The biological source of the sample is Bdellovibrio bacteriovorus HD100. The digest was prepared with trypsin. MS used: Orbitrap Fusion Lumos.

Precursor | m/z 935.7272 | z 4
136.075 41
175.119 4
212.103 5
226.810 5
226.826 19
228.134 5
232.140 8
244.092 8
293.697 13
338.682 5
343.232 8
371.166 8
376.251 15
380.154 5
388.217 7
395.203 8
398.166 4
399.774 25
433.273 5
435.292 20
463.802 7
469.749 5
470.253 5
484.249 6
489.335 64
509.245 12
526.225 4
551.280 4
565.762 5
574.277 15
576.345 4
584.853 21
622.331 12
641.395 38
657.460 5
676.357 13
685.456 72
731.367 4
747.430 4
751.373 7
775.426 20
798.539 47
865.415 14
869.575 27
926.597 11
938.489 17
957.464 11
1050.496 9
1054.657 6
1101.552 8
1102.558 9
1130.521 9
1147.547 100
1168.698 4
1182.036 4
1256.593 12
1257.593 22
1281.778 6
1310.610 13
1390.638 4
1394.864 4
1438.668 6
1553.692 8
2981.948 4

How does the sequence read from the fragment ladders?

The 4+ precursor at m/z 935.7272 corresponds to a neutral mass of 3738.880 Da.

y ions, from the C-terminus, starting at water plus a proton (19.018):
y1 175.119: +156.101 = R
y2 232.140: +57.021 = G
y3 395.203: +163.063 = Y
y4 509.245: +114.042 = N
y5 622.331: +113.086 = L/I
y6 751.373: +129.042 = E
y7 865.415: +114.042 = N
y9 1050.496: +185.081 = possibly A + N, or G + Q (order not shown)
y10 1147.547: +97.051 = P
y11 1310.610: +163.063 = Y
y12 1438.668: +128.058 = Q
y13 1553.692: +115.024 = D
Last y ion to MH+: 2186.19 = a gap that this step does not resolve

Series: b; read from: N-terminus; start: a proton (1.007):
b1 376.251: +375.244 = A with the terminal +304.21
b2 489.335: +113.084 = L/I
b4 685.456: +196.121 = possibly P + V (order not shown)
b5 798.539: +113.083 = L/I
b6 869.575: +71.036 = A
b7 926.597: +57.022 = G
b8 1054.657: +128.060 = Q
b9 1168.698: +114.041 = N
b10 1281.778: +113.080 = L/I
b11 1394.864: +113.086 = L/I

Across the two ladders, b 1394.864 to the complement of y 1553.692: 792.34 = a gap that this step does not resolve

That gives [+304.2071]-AL[gap 196.121]LAGQNLL[gap 792.34]DQYP[gap 185.081]NELNYGR; these steps do not settle the rest. L is written for L/I.

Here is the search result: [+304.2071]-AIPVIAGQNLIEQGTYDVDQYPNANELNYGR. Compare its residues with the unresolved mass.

PV accounts for the 196.121 gap (calc. 196.121).
EQGTYDV accounts for the 792.34 gap (calc. 792.329).
NA accounts for the 185.081 gap (calc. 185.080).
Total: 3738.881 Da calculated, 3738.880 Da from the precursor.

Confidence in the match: 99%
Fragment assignments:
m/z 136.075: immonium Y
m/z 175.119: y1
m/z 212.103: int. PN
m/z 228.134: int. NL
m/z 232.140: y2
m/z 244.092: int. DQ
m/z 371.166: int. AGQN
m/z 376.251: b1
m/z 395.203: y3
m/z 489.335: b2
m/z 509.245: y4
m/z 526.225: int. PNANE
m/z 565.762: y10-NH3²⁺
m/z 574.277: y10²⁺
m/z 622.331: y5
m/z 657.460: a4
m/z 685.456: b4
m/z 751.373: y6
m/z 798.539: b5
m/z 865.415: y7
m/z 869.575: b6
m/z 926.597: b7
m/z 1050.496: y9
m/z 1054.657: b8
m/z 1130.521: y10-NH3
m/z 1147.547: y10
m/z 1168.698: b9
m/z 1281.778: b10
m/z 1310.610: y11
m/z 1394.864: b11
m/z 1438.668: y12
m/z 1553.692: y13
Likely co-fragmented peptide: [+304.2071]-QENVYYYITTLNENYHMPAMPEGAEEGIR, charge 4, m/z 934.94; its peaks: b3 676.357, y7 731.367, b4 775.426, b5 938.489, y9 957.464, b6 1101.552, y12 1256.593